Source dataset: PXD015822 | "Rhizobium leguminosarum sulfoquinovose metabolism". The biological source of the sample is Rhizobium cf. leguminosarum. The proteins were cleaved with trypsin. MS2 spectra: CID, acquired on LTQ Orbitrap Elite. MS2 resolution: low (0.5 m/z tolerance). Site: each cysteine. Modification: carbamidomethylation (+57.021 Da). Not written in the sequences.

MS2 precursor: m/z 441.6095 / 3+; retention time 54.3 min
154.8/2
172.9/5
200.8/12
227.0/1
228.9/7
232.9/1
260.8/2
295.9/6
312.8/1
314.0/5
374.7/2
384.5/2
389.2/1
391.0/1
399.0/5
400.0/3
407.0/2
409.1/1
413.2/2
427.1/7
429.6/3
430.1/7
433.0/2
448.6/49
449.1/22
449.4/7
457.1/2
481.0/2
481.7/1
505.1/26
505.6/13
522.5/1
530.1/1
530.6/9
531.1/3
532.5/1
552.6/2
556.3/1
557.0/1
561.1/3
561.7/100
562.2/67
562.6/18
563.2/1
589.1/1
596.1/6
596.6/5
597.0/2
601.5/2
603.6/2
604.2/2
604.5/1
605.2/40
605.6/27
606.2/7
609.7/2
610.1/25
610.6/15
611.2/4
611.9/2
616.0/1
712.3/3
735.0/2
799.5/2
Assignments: a2 at 172.9, b2 at 200.8, b3-H2O at 295.9, b3 at 314.0, b4 at 427.1, y9++ at 448.6, y10++ at 505.1, y11++ at 561.7, y12++ at 605.2, y7 at 712.3
Candidate sequences: {"LSLLPSGVVRPGK": 0.99}
Mods: none | Intensity explained: 45% | Bond coverage: 5 of 12